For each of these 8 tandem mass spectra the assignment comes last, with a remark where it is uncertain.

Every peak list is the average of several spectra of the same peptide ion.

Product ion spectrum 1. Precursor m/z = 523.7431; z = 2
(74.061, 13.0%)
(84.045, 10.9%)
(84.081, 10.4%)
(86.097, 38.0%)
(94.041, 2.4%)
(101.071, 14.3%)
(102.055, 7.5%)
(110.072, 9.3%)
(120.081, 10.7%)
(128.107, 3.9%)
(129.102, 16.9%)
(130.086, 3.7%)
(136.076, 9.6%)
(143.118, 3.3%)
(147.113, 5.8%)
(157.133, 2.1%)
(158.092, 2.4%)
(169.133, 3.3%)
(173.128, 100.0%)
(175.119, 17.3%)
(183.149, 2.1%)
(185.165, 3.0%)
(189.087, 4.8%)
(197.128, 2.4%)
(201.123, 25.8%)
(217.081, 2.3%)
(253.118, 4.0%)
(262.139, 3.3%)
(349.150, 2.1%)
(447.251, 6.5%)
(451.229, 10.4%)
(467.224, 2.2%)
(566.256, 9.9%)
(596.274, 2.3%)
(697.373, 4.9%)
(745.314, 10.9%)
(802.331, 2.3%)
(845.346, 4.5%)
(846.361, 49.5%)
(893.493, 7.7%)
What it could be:
1. TVTY(+15.99)DFER (firm)
Taxon: Escherichia coli
Peak identities:
(74.061, 13.0%) a_1
(84.045, 10.9%) imm. E-18
(84.081, 10.4%) ?
(86.097, 38.0%) ?
(94.041, 2.4%) ?
(101.071, 14.3%) ?
(102.055, 7.5%) imm. E
(110.072, 9.3%) ?
(120.081, 10.7%) imm. F
(128.107, 3.9%) ?
(129.102, 16.9%) ?
(130.086, 3.7%) ?
(136.076, 9.6%) imm. Y
(143.118, 3.3%) ?
(147.113, 5.8%) ?
(157.133, 2.1%) ?
(158.092, 2.4%) y_1-17
(169.133, 3.3%) ?
(173.128, 100.0%) a_2
(175.119, 17.3%) y_1
(183.149, 2.1%) ?
(185.165, 3.0%) ?
(189.087, 4.8%) ?
(197.128, 2.4%) ?
(201.123, 25.8%) b_2
(217.081, 2.3%) ?
(253.118, 4.0%) ?
(262.139, 3.3%) ?
(349.150, 2.1%) ?
(447.251, 6.5%) ?
(451.229, 10.4%) y_3
(467.224, 2.2%) ?
(566.256, 9.9%) y_4
(596.274, 2.3%) ?
(697.373, 4.9%) ?
(745.314, 10.9%) y_5
(802.331, 2.3%) ?
(845.346, 4.5%) ?
(846.361, 49.5%) y_6
(893.493, 7.7%) ?

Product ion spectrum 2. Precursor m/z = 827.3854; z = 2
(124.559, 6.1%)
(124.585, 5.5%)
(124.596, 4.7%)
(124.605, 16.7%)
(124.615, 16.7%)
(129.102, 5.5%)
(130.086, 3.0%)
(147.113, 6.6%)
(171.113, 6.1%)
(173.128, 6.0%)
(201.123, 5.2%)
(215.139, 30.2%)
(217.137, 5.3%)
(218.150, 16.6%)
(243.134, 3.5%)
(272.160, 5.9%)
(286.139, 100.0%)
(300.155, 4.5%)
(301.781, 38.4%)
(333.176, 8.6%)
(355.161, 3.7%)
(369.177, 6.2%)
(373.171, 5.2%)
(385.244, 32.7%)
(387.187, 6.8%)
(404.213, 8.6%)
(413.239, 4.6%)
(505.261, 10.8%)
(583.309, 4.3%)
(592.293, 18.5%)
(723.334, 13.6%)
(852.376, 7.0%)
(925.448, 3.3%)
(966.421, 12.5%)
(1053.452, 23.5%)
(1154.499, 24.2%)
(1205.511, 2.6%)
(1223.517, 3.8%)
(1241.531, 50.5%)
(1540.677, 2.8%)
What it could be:
1. IGDI(+14.02)STSNEMSTADAK (firm)
Taxon: Escherichia coli
Peak identities:
(124.559, 6.1%) ?
(124.585, 5.5%) ?
(124.596, 4.7%) ?
(124.605, 16.7%) ?
(124.615, 16.7%) ?
(129.102, 5.5%) y_1-18
(130.086, 3.0%) y_1-17
(147.113, 6.6%) y_1
(171.113, 6.1%) b_2
(173.128, 6.0%) ?
(201.123, 5.2%) y_2-17
(215.139, 30.2%) int(I(+14.02)S)
(217.137, 5.3%) ?
(218.150, 16.6%) y_2
(243.134, 3.5%) int(DI(+14.02))
(272.160, 5.9%) ?
(286.139, 100.0%) b_3
(300.155, 4.5%) int(GDI(+14.02))
(301.781, 38.4%) ?
(333.176, 8.6%) y_3
(355.161, 3.7%) ?
(369.177, 6.2%) ?
(373.171, 5.2%) ?
(385.244, 32.7%) a_4
(387.187, 6.8%) y_4-17
(404.213, 8.6%) y_4
(413.239, 4.6%) b_4
(505.261, 10.8%) y_5
(583.309, 4.3%) b_6-18
(592.293, 18.5%) y_6
(723.334, 13.6%) y_7
(852.376, 7.0%) y_8
(925.448, 3.3%) ?
(966.421, 12.5%) y_9
(1053.452, 23.5%) y_10
(1154.499, 24.2%) y_11
(1205.511, 2.6%) ?
(1223.517, 3.8%) y_12-18
(1241.531, 50.5%) y_12
(1540.677, 2.8%) y_15

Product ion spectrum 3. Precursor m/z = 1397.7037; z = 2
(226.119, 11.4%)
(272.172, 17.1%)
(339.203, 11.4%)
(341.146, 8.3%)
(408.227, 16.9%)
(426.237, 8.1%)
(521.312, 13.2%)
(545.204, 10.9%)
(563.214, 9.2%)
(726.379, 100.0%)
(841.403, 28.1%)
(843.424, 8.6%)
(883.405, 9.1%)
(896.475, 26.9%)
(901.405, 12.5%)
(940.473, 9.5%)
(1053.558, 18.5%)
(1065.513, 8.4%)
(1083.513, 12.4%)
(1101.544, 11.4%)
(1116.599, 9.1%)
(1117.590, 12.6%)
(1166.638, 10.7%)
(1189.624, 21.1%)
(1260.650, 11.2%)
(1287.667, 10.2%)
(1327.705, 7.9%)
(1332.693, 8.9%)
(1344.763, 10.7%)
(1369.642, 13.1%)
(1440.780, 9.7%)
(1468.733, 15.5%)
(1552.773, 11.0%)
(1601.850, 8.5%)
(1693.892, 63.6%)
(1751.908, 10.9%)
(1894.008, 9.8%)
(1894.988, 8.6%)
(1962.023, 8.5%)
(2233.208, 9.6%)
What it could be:
1. GDSMTAPAGLSIPEGMIILVDPEVEPR (good)
Peak identities:
(226.119, 11.4%) int(PAG)
(272.172, 17.1%) y_2
(339.203, 11.4%) int(PAGL)
(341.146, 8.3%) ?
(408.227, 16.9%) ?
(426.237, 8.1%) int(PAGLS)
(521.312, 13.2%) ?
(545.204, 10.9%) b_6-18
(563.214, 9.2%) b_6
(726.379, 100.0%) y_6
(841.403, 28.1%) y_7
(843.424, 8.6%) ?
(883.405, 9.1%) b_10-18
(896.475, 26.9%) ?
(901.405, 12.5%) b_10
(940.473, 9.5%) y_8
(1053.558, 18.5%) y_9
(1065.513, 8.4%) ?
(1083.513, 12.4%) b_12-18
(1101.544, 11.4%) b_12
(1116.599, 9.1%) y_21(2+)
(1117.590, 12.6%) ?
(1166.638, 10.7%) y_10
(1189.624, 21.1%) ?
(1260.650, 11.2%) ?
(1287.667, 10.2%) ?
(1327.705, 7.9%) ?
(1332.693, 8.9%) ?
(1344.763, 10.7%) ?
(1369.642, 13.1%) ?
(1440.780, 9.7%) ?
(1468.733, 15.5%) ?
(1552.773, 11.0%) ?
(1601.850, 8.5%) ?
(1693.892, 63.6%) y_15
(1751.908, 10.9%) ?
(1894.008, 9.8%) y_17
(1894.988, 8.6%) y_17 M+1
(1962.023, 8.5%) ?
(2233.208, 9.6%) ?

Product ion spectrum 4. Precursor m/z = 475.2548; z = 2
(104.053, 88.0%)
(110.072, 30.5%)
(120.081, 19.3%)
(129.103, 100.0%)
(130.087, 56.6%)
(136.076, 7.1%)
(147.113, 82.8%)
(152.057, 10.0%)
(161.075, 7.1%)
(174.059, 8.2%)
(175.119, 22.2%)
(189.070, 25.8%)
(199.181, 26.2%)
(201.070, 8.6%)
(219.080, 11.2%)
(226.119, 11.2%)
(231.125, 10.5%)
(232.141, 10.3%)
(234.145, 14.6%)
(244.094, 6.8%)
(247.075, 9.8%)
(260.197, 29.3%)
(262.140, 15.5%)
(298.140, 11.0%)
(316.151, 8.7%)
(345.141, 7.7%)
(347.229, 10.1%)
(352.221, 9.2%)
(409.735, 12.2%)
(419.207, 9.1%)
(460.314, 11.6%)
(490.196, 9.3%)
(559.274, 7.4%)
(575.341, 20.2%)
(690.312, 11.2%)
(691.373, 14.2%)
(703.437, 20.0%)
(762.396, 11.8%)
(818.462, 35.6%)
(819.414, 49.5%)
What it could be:
1. MDKDTVLK (firm)
Peak identities:
(104.053, 88.0%) imm. M
(110.072, 30.5%) ?
(120.081, 19.3%) ?
(129.103, 100.0%) y_1-18
(130.087, 56.6%) y_1-17
(136.076, 7.1%) ?
(147.113, 82.8%) y_1
(152.057, 10.0%) ?
(161.075, 7.1%) ?
(174.059, 8.2%) ?
(175.119, 22.2%) ?
(189.070, 25.8%) ?
(199.181, 26.2%) ?
(201.070, 8.6%) ?
(219.080, 11.2%) a_2
(226.119, 11.2%) ?
(231.125, 10.5%) ?
(232.141, 10.3%) ?
(234.145, 14.6%) ?
(244.094, 6.8%) ?
(247.075, 9.8%) b_2
(260.197, 29.3%) y_2
(262.140, 15.5%) ?
(298.140, 11.0%) int(DTV-18)
(316.151, 8.7%) int(DTV)
(345.141, 7.7%) ?
(347.229, 10.1%) ?
(352.221, 9.2%) y_6(2+)
(409.735, 12.2%) y_7(2+)
(419.207, 9.1%) ?
(460.314, 11.6%) y_4
(490.196, 9.3%) b_4
(559.274, 7.4%) ?
(575.341, 20.2%) y_5
(690.312, 11.2%) b_6
(691.373, 14.2%) ?
(703.437, 20.0%) y_6
(762.396, 11.8%) ?
(818.462, 35.6%) y_7
(819.414, 49.5%) ?

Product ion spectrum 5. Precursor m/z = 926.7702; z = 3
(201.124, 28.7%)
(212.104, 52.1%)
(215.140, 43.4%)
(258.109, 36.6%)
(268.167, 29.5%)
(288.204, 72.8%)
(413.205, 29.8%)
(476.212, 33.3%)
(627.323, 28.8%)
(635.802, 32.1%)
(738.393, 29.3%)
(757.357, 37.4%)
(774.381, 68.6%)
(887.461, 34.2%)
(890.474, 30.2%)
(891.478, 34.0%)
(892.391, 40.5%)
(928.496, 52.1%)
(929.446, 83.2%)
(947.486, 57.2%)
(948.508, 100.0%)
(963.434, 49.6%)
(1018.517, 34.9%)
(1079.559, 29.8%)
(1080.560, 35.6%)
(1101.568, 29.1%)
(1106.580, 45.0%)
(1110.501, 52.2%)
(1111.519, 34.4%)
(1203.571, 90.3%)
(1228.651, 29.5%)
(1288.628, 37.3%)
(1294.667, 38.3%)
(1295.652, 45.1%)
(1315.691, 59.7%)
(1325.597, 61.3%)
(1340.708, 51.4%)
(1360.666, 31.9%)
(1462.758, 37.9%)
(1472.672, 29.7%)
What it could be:
1. AM(+15.99)IDGEANASVELTPNMAGPAFDALEK (tentative)
2. AMIDGEANASVELTPNM(+15.99)AGPAFDALEK (speculative)
The doubt is over which residue is modified.
Peak identities under the best match:
(201.124, 28.7%) ?
(212.104, 52.1%) ?
(215.140, 43.4%) ?
(258.109, 36.6%) ?
(268.167, 29.5%) b_3-64
(288.204, 72.8%) ?
(413.205, 29.8%) ?
(476.212, 33.3%) ?
(627.323, 28.8%) ?
(635.802, 32.1%) ?
(738.393, 29.3%) ?
(757.357, 37.4%) ?
(774.381, 68.6%) ?
(887.461, 34.2%) ?
(890.474, 30.2%) y_8
(891.478, 34.0%) y_8 M+1
(892.391, 40.5%) ?
(928.496, 52.1%) ?
(929.446, 83.2%) y_9-18
(947.486, 57.2%) y_9
(948.508, 100.0%) ?
(963.434, 49.6%) ?
(1018.517, 34.9%) y_10
(1079.559, 29.8%) ?
(1080.560, 35.6%) ?
(1101.568, 29.1%) ?
(1106.580, 45.0%) ?
(1110.501, 52.2%) ?
(1111.519, 34.4%) ?
(1203.571, 90.3%) ?
(1228.651, 29.5%) ?
(1288.628, 37.3%) ?
(1294.667, 38.3%) ?
(1295.652, 45.1%) ?
(1315.691, 59.7%) ?
(1325.597, 61.3%) ?
(1340.708, 51.4%) ?
(1360.666, 31.9%) y_13
(1462.758, 37.9%) ?
(1472.672, 29.7%) ?

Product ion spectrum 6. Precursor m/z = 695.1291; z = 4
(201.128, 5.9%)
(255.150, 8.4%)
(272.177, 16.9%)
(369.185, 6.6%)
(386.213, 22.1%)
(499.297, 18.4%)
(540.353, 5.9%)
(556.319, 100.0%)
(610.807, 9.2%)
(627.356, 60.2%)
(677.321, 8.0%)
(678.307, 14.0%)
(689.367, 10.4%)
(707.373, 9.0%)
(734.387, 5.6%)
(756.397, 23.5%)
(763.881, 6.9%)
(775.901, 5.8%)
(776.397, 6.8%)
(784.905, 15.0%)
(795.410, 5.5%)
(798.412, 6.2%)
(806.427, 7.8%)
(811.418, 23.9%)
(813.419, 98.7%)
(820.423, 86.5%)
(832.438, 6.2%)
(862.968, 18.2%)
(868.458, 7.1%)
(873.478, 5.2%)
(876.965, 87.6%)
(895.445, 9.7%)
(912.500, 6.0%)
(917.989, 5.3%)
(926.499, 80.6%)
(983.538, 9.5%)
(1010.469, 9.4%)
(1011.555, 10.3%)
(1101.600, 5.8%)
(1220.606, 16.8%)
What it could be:
1. LLK(+57.02)QGFELDATHGTAIVLGEAGINPR (speculative)
2. (+57.02)-LLKQGFELDATHGTAIVLGEAGINPR (speculative)
3. LLKQGFE(+57.02)LDATHGTAIVLGEAGINPR (speculative)
The doubt is over which residue is modified.
Taxon: Escherichia coli
Peak identities under the best match:
(201.128, 5.9%) ?
(255.150, 8.4%) ?
(272.177, 16.9%) ?
(369.185, 6.6%) y_3-17
(386.213, 22.1%) y_3
(499.297, 18.4%) y_4
(540.353, 5.9%) b_4
(556.319, 100.0%) y_5
(610.807, 9.2%) ?
(627.356, 60.2%) y_6
(677.321, 8.0%) ?
(678.307, 14.0%) ?
(689.367, 10.4%) ?
(707.373, 9.0%) ?
(734.387, 5.6%) b_13(2+)
(756.397, 23.5%) y_7
(763.881, 6.9%) ?
(775.901, 5.8%) b_14-18(2+)
(776.397, 6.8%) b_14-17(2+)
(784.905, 15.0%) b_14(2+)
(795.410, 5.5%) y_8-18
(798.412, 6.2%) ?
(806.427, 7.8%) ?
(811.418, 23.9%) b_15-18(2+)
(813.419, 98.7%) y_8
(820.423, 86.5%) b_15(2+)
(832.438, 6.2%) ?
(862.968, 18.2%) ?
(868.458, 7.1%) b_25(3+)
(873.478, 5.2%) b_7
(876.965, 87.6%) b_16(2+)
(895.445, 9.7%) ?
(912.500, 6.0%) ?
(917.989, 5.3%) b_17-17(2+)
(926.499, 80.6%) y_9
(983.538, 9.5%) ?
(1010.469, 9.4%) ?
(1011.555, 10.3%) b_19(2+)
(1101.600, 5.8%) b_9
(1220.606, 16.8%) ?

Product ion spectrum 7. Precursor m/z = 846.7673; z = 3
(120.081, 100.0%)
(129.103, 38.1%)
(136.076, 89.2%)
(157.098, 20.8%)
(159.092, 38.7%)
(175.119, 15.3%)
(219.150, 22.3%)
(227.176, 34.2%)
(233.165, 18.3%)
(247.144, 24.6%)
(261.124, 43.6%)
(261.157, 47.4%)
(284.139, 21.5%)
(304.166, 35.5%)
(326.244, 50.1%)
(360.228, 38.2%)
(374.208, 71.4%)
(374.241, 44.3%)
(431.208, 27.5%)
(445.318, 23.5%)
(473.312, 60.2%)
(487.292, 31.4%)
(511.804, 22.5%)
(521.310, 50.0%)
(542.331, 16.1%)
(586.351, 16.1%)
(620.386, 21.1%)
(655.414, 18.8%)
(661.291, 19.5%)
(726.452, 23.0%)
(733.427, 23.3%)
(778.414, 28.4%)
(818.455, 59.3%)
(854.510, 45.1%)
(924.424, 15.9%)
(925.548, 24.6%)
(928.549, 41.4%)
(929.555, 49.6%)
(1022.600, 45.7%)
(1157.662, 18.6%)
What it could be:
1. (+43.01)-LFIDNFDKYTDTPAGAALVAAGPK (good)
Taxon: Escherichia coli
Peak identities:
(120.081, 100.0%) imm. F
(129.103, 38.1%) a_1
(136.076, 89.2%) imm. Y
(157.098, 20.8%) b_1
(159.092, 38.7%) ?
(175.119, 15.3%) ?
(219.150, 22.3%) ?
(227.176, 34.2%) ?
(233.165, 18.3%) ?
(247.144, 24.6%) ?
(261.124, 43.6%) ?
(261.157, 47.4%) ?
(284.139, 21.5%) ?
(304.166, 35.5%) b_2
(326.244, 50.1%) ?
(360.228, 38.2%) ?
(374.208, 71.4%) ?
(374.241, 44.3%) ?
(431.208, 27.5%) ?
(445.318, 23.5%) ?
(473.312, 60.2%) ?
(487.292, 31.4%) ?
(511.804, 22.5%) y_12(2+)
(521.310, 50.0%) ?
(542.331, 16.1%) y_6
(586.351, 16.1%) ?
(620.386, 21.1%) ?
(655.414, 18.8%) y_7
(661.291, 19.5%) ?
(726.452, 23.0%) y_8
(733.427, 23.3%) ?
(778.414, 28.4%) ?
(818.455, 59.3%) ?
(854.510, 45.1%) y_10
(924.424, 15.9%) ?
(925.548, 24.6%) y_11
(928.549, 41.4%) ?
(929.555, 49.6%) ?
(1022.600, 45.7%) y_12
(1157.662, 18.6%) ?

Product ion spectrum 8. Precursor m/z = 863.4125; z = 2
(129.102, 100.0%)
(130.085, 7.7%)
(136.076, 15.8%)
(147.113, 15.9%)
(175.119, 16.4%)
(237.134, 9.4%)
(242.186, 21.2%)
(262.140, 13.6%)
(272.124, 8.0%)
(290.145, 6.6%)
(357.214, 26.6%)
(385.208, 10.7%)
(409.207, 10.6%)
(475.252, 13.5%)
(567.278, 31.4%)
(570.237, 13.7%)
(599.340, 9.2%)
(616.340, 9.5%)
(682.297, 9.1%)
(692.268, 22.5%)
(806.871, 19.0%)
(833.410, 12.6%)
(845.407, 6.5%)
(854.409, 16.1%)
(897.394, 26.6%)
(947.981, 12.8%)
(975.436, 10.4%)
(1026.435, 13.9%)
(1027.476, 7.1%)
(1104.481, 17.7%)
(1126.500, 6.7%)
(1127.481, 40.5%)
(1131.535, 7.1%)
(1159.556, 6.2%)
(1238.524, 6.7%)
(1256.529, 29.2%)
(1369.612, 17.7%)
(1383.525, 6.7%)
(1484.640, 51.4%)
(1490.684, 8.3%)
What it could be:
1. LKDLETQ(+0.98)SQDGTFDK (good)
Taxon: Escherichia coli
Peak identities:
(129.102, 100.0%) y_1-18
(130.085, 7.7%) y_1-17
(136.076, 15.8%) ?
(147.113, 15.9%) y_1
(175.119, 16.4%) ?
(237.134, 9.4%) ?
(242.186, 21.2%) b_2
(262.140, 13.6%) y_2
(272.124, 8.0%) ?
(290.145, 6.6%) ?
(357.214, 26.6%) b_3
(385.208, 10.7%) ?
(409.207, 10.6%) y_3
(475.252, 13.5%) ?
(567.278, 31.4%) y_5
(570.237, 13.7%) ?
(599.340, 9.2%) b_5
(616.340, 9.5%) ?
(682.297, 9.1%) ?
(692.268, 22.5%) ?
(806.871, 19.0%) y_14(2+)
(833.410, 12.6%) ?
(845.407, 6.5%) ?
(854.409, 16.1%) precursor-18(2+)
(897.394, 26.6%) y_8
(947.981, 12.8%) ?
(975.436, 10.4%) ?
(1026.435, 13.9%) y_9
(1027.476, 7.1%) ?
(1104.481, 17.7%) ?
(1126.500, 6.7%) ?
(1127.481, 40.5%) y_10
(1131.535, 7.1%) ?
(1159.556, 6.2%) b_10
(1238.524, 6.7%) y_11-18
(1256.529, 29.2%) y_11
(1369.612, 17.7%) y_12
(1383.525, 6.7%) ?
(1484.640, 51.4%) y_13
(1490.684, 8.3%) ?

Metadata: The sample was taken from Escherichia coli. Fragmentation mode: HCD.